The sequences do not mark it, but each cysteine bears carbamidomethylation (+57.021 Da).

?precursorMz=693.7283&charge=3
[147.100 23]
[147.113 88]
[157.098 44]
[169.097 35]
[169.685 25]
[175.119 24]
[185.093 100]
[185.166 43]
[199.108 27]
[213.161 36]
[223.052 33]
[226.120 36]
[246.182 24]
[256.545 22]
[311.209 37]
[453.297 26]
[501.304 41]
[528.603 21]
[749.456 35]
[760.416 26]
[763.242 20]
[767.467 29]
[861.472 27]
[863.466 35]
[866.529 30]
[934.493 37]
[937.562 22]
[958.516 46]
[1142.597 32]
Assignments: y1 147.113, y2 246.182, y5 501.304, b7-H2O 749.456, y8 760.416, b7 767.467, y9 861.472, b8 866.529, b9 937.562, y10 958.516, y12 1142.597
Interpretation: KIELPVSVAPSPTASTPASVK [90%]
Protein: Exocyst complex component Sec3 PIP2-binding N-terminal domain-containing protein (SMACR_00690, A0A8S8ZXZ4)

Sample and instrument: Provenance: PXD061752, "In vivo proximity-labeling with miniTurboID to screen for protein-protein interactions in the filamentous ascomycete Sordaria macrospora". This one is from Sordaria macrospora. The sample: material: mycelium, biotin affinity-enriched proteins; medium: Biomalt maize medium. Protease used: trypsin. Data acquired on Q Exactive HF. The peak lists were processed by MaxQuant, which moves fragments of known charge to their 1+ m/z.